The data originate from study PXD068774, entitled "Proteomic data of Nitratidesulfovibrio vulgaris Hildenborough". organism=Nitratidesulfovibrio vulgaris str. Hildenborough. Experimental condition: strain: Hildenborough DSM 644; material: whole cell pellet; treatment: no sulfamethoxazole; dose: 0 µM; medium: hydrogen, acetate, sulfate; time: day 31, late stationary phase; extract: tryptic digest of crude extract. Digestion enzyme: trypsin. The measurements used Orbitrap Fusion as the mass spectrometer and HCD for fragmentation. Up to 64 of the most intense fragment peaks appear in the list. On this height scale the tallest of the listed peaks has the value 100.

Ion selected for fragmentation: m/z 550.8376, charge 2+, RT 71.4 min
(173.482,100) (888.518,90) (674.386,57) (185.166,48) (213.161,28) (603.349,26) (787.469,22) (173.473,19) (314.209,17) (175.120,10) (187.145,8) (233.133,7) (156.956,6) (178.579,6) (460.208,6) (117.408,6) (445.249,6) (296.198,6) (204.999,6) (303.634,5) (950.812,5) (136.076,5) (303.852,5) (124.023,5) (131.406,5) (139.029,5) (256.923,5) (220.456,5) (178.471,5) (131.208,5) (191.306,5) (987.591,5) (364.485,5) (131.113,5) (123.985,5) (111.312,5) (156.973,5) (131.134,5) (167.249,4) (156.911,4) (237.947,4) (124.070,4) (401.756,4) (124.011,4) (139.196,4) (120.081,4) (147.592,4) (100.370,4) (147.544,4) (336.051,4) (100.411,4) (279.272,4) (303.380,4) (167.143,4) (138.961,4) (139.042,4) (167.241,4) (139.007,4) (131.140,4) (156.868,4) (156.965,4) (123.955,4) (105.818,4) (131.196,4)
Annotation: y(1) 175.120, a(2) 185.166, b(2) 213.161, b(3)-H2O 296.198, b(3) 314.209, y(5) 603.349, y(6) 674.386, y(7) 787.469, y(8) 888.518, y(9) 987.591
Peptide matches: {"LVTLASIVER": "99%"}
Molecular formula: C49H89N13O15 | Precursor error: +0.5 ppm | Share of listed intensity explained: 46% | Bond coverage: 6 of 9 | Protein match: Endolytic murein transglycosylase (mltG, Q726N7) | Organism: Nitratidesulfovibrio vulgaris